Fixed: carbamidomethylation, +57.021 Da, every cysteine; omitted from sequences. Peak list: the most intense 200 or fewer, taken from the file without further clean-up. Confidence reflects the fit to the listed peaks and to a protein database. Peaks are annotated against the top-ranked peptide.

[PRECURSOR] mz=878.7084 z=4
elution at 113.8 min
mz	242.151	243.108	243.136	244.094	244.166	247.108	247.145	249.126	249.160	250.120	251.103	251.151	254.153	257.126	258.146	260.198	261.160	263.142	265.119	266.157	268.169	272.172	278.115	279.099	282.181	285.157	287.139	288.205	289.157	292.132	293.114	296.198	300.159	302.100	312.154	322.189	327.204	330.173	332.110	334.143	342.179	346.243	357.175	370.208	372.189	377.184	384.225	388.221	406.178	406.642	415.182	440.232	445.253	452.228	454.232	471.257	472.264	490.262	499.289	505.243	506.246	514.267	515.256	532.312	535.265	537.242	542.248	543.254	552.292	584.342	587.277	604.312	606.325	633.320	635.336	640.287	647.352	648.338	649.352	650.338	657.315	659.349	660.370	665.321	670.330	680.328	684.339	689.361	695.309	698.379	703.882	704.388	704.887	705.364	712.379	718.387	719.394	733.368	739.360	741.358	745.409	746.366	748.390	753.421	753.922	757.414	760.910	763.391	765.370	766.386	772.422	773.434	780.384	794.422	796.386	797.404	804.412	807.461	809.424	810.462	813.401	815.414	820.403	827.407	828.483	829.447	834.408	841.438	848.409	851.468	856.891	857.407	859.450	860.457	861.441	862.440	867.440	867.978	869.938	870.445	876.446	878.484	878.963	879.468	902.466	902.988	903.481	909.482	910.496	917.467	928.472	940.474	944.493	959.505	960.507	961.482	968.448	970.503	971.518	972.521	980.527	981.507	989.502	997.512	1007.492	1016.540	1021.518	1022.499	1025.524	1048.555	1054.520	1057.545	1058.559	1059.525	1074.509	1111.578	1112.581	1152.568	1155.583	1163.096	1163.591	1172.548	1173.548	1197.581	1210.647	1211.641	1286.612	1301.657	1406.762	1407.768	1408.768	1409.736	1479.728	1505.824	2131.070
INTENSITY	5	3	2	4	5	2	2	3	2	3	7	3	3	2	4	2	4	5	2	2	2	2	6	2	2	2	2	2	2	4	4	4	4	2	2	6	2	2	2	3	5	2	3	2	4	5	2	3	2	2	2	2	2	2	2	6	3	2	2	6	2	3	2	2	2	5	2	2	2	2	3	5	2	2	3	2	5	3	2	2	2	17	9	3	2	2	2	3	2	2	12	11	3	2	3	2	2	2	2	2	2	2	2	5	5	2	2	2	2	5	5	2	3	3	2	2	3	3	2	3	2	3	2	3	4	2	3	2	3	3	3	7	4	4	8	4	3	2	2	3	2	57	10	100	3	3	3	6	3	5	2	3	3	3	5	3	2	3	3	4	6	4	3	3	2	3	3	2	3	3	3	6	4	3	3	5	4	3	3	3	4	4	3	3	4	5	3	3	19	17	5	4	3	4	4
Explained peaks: y(7) = 659.35; y(7)++ = 330.17; y(8) = 772.42; y(9) = 909.48; y(10) = 980.53; y(11) = 1111.58; y(12) = 1210.65; y(14) = 1406.76; y(14)++ = 703.88; y(15) = 1505.82; y(15)++ = 753.42; y(18)++ = 902.99; y(19)++ = 960.51; y(22)++ = 1163.10; y(30)+++ = 1057.55; b(3) = 342.18; b(4) = 505.24; b(5) = 604.31; b(7) = 804.41; b(8) = 861.44; b(5)-NH3 = 587.28; int. ISG = 258.15; int. LPA = 282.18; int. GIN = 285.16; int. VPV = 296.20; int. ADI = 300.16; int. DAD = 302.10; int. AHL = 322.19; int. INV = 327.20; int. SGIN = 372.19; int. NYV = 377.18; int. GINV = 384.23; int. DADI = 415.18; int. PVVMAH = 635.34; b(4) M+1 = 506.25; y(14)++ M+1 = 704.39; y(14)++ M+2 = 704.89; y(15)++ M+1 = 753.92; b(8) M+1 = 862.44; y(11) M+1 = 1112.58; y(22)++ M+1 = 1163.59; y(12) M+1 = 1211.64; y(14) M+1 = 1407.77; y(14) M+2 = 1408.77
ID: NLNYVISGINVYNQDADIVPVVMAHLPAGTSAR
ID confidence: very high, 99%
Modified residues: none
Elemental formula: C155H247N43O48S
Theoretical neutral mass: 3510.7929 Da
Precursor mass error: +3.3 ppm
Share of listed intensity explained: 28%
Bonds covered: 16 of 32
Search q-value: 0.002
Taxon: Bombyx mori
Precursor neutral mass: 3510.804 Da
Cleavage: one end was not made by the enzyme

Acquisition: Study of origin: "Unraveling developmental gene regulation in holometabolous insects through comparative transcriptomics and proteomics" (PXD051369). The sample was obtained from Bombyx mori. Recorded for this sample: material: whole animal; time: egg, freshly laid (white); stage: egg. Protease for the digest: trypsin. Instrument: Orbitrap Exploris 480 (fragmentation by HCD).